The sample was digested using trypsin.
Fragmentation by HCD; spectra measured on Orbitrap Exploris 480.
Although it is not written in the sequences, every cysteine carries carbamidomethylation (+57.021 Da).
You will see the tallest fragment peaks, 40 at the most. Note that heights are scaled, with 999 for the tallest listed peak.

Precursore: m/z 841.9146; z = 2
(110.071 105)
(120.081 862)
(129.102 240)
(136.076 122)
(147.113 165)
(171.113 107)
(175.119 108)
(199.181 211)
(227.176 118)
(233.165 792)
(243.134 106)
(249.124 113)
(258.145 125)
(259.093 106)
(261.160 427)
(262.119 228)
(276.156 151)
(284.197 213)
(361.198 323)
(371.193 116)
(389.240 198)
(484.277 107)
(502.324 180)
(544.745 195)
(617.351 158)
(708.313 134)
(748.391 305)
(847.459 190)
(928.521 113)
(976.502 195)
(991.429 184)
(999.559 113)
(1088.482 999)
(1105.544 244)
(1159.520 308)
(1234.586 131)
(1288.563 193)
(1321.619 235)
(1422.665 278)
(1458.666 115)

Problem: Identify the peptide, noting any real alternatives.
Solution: IFTSEEEVMDIIEK
How sure: high

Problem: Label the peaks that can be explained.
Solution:
147.113  y1
276.156  y2
389.240  y3
502.324  y4
617.351  y5
748.391  y6
847.459  y7
976.502  y8
1105.544  y9
1234.586  y10
1321.619  y11
1422.665  y12
261.160  b2
129.102  y1-H2O
258.145  y2-H2O
233.165  a2
199.181  int II-CO
227.176  int II
243.134  int IE
249.124  int FT
259.093  int EE
120.081  immonium F

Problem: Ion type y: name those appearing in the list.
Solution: y1, y2, y3, y4, y5, y6, y7, y8, y9, y10, y11 and y12.

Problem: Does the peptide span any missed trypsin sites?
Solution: Zero missed sites.

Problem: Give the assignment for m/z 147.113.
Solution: What appears at m/z 147.113 is y1, namely the last residue (K), charge 1+.

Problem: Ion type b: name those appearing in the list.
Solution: b2.